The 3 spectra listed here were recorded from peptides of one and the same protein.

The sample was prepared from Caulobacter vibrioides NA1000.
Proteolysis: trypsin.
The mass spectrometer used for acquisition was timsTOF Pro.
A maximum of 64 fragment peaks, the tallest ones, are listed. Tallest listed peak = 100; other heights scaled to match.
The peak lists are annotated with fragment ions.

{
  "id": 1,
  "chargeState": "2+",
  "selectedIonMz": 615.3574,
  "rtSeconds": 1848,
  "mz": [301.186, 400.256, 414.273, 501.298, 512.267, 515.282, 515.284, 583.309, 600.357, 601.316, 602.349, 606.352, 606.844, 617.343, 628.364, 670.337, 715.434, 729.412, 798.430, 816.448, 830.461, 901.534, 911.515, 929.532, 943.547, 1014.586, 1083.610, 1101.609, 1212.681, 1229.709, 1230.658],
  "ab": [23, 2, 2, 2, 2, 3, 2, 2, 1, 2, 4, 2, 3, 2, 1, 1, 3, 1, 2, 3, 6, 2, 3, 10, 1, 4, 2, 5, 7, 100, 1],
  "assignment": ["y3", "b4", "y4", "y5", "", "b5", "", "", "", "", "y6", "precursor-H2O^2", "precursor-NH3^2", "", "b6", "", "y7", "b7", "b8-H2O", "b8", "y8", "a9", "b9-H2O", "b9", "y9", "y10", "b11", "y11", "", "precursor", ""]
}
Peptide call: KSALDITSLPGK
Est. probability: 99%

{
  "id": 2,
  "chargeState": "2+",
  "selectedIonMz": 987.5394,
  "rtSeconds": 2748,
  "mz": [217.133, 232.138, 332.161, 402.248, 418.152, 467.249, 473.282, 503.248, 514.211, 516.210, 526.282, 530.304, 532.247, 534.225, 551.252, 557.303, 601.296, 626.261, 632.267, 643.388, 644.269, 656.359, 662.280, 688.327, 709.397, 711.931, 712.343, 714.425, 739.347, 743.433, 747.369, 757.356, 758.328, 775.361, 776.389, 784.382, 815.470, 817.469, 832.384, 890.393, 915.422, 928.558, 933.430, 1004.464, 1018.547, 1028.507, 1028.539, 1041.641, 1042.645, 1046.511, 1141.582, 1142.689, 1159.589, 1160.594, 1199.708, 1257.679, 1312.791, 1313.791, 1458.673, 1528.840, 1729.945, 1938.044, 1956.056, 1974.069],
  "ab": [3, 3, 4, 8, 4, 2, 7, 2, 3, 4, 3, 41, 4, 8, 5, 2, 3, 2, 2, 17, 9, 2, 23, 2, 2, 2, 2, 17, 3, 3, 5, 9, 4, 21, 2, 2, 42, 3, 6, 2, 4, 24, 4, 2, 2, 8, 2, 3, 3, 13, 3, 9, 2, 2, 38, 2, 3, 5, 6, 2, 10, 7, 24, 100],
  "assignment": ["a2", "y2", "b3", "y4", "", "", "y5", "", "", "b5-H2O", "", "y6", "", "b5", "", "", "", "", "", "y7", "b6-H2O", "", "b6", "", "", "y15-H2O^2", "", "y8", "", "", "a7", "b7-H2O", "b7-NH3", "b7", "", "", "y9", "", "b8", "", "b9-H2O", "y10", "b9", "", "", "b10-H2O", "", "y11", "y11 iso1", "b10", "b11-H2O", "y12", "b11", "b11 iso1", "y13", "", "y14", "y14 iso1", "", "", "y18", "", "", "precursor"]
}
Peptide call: MLSSDQIGTLITALGAGIGR
Est. probability: 99%

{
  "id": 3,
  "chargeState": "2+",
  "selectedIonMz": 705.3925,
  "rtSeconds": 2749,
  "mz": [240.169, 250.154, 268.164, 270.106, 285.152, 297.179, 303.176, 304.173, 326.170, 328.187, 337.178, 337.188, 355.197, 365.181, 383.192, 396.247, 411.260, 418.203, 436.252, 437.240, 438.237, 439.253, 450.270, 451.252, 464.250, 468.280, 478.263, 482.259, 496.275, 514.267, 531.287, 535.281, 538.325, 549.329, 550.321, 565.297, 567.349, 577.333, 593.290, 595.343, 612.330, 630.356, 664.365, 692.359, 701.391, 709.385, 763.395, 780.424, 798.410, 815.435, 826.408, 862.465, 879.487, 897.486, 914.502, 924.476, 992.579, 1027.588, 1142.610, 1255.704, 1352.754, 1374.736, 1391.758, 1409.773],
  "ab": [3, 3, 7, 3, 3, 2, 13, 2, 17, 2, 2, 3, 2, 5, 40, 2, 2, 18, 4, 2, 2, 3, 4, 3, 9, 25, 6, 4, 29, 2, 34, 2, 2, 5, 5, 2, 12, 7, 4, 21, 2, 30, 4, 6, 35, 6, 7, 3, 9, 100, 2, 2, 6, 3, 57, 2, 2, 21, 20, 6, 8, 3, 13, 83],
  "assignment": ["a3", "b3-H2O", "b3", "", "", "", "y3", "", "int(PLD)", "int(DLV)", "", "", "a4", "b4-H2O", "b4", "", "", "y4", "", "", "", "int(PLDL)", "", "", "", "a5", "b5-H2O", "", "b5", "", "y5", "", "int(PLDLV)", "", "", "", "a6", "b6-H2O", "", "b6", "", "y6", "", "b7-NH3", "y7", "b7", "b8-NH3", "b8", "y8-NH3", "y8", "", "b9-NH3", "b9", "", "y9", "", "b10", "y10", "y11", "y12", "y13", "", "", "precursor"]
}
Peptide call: GPLDLVNAVLDAGR
Est. probability: 99%

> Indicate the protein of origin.
DNA gyrase subunit B (gyrB, B8GXQ0).

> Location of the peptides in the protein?
KSALDITSLPGK (412-423), MLSSDQIGTLITALGAGIGR (478-497), GPLDLVNAVLDAGR (720-733).

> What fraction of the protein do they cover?
Together they cover 46 out of 805 residues (6%).